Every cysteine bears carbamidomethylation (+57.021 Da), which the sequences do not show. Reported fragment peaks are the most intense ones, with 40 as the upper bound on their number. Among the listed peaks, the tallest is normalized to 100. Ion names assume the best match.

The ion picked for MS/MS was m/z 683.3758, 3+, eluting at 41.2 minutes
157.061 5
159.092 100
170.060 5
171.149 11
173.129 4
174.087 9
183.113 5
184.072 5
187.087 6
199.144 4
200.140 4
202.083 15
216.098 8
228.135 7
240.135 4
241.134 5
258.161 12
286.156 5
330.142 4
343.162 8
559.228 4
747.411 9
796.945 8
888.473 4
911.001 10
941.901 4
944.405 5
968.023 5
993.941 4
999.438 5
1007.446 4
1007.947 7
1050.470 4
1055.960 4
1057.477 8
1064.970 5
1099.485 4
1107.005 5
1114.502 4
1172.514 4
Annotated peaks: y(14)++ at 747.41 | y(15)++ +V at 796.95 | y(17)++ +DL at 911.00 | y(18)++ +N at 968.02 | b(2)+ +LN at 228.14 | b(3)+ +D at 343.16 | a(2)+ at 200.14
Likeliest peptide: LNDLVARLQAGYQLTTSGK
P(correct): 0.90
Mods: none | Elemental formula: C89H150N26O29 | Calculated monoisotopic mass: 2047.1062 Da | From protein: Coatomer subunit alpha (alphaCOP, O77285) | Position in protein: 1013-1031 | Precursor neutral mass: 2047.106 Da | Order not fixed by the main ion series: A6-K19

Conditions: The sample was prepared from Drosophila melanogaster. Sample conditions: material: ovary; genotype: transgenic Zucchini-TurboID; treatment: bait: Zucchini-TurboID; extract: streptavidin-enriched biotinylated peptides. Protease for the digest: trypsin. The peptide ions were fragmented by HCD; the mass spectrometer was Orbitrap Eclipse.